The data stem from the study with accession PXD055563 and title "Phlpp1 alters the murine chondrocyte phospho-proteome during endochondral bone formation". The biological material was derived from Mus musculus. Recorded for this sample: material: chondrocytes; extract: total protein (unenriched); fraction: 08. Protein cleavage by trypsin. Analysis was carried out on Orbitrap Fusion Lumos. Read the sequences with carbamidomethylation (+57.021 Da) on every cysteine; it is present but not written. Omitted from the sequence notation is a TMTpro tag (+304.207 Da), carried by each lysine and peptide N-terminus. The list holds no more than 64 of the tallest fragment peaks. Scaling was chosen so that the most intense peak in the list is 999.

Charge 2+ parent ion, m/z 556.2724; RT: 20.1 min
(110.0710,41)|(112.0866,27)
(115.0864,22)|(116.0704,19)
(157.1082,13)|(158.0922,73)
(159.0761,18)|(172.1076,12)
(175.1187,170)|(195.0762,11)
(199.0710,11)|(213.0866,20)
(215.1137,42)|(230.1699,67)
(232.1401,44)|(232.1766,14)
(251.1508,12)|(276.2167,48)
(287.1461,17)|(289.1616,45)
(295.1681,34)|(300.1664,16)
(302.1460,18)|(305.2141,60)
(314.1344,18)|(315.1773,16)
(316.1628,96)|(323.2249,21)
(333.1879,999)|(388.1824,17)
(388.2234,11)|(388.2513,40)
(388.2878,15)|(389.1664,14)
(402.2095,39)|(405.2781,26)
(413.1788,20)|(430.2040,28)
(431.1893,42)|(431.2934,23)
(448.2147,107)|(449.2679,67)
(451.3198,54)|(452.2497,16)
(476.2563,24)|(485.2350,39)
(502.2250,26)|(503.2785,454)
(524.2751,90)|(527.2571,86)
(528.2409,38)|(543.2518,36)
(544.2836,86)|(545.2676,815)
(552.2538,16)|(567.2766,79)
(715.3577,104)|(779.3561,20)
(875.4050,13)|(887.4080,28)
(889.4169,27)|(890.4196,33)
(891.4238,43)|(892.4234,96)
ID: M(ox)DPN(deam)TGR (prob. 0.99)
Chemical formula: C38[13C]7H75N11[15N]2O17S
Mass error: +0.2 ppm
Explained intensity: 74%
Cleavages seen: 6 of 6
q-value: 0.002
Measured neutral mass: 1110.530 Da
Labelled peaks:
175.12 y1 +R
232.14 y2 +G
333.19 y3 +T
448.21 y4 +N(deam)
545.27 y5 +P
452.25 b1 +M(ox)
567.28 b2 +D
779.36 b4 +PN(deam)
157.11 y1-H2O
158.09 y1-NH3
215.11 y2-NH3
315.18 y3-H2O
316.16 y3-NH3
430.20 y4-H2O
431.19 y4-NH3
527.26 y5-H2O
528.24 y5-NH3
503.28 b2-CH4SO
715.36 b4-CH4SO
524.28 precursor-CH4SO²⁺
159.08 internal-TG
213.09 internal-DP
314.13 internal-PN(deam)T
112.09 imm R-NH3
305.21 cleaved tag